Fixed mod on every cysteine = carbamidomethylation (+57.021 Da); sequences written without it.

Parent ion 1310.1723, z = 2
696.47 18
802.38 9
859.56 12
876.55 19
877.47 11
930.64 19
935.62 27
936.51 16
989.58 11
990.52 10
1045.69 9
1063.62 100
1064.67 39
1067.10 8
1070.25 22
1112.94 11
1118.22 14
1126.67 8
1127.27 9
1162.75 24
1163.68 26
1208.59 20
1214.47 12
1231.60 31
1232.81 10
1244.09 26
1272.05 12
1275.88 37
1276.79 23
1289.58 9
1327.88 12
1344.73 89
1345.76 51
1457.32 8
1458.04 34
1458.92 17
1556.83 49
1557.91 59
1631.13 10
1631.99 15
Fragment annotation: y8+ 935.62; y9+ 1063.62; y10+ 1162.75; y11+ 1275.88; y14+ 1631.13; b7+ 876.55; b8+ 989.58; b10+ 1231.60; b11+ 1344.73; b12+ 1458.04; b13+ 1556.83; b18++ 1070.25; y9-H2O+ 1045.69; b7-NH3+ 859.56; b11-NH3+ 1327.88; b7+ M+1 877.47; y8+ M+1 936.51; y9+ M+1 1064.67; y11+ M+1 1276.79; b11+ M+1 1345.76; b12+ M+1 1458.92; b13+ M+1 1557.91
ID: [Delta:H(2)C(2)]-MSQVFQEINQIIVKPLDEIYAD
Certainty: likely, 75%

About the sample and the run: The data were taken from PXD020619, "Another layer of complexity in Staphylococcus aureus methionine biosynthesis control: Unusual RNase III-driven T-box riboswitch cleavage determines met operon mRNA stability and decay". The biological material was derived from Staphylococcus aureus subsp. aureus str. Newman. Proteolysis: trypsin. Fragment masses are of low resolution, good to about 0.5 m/z.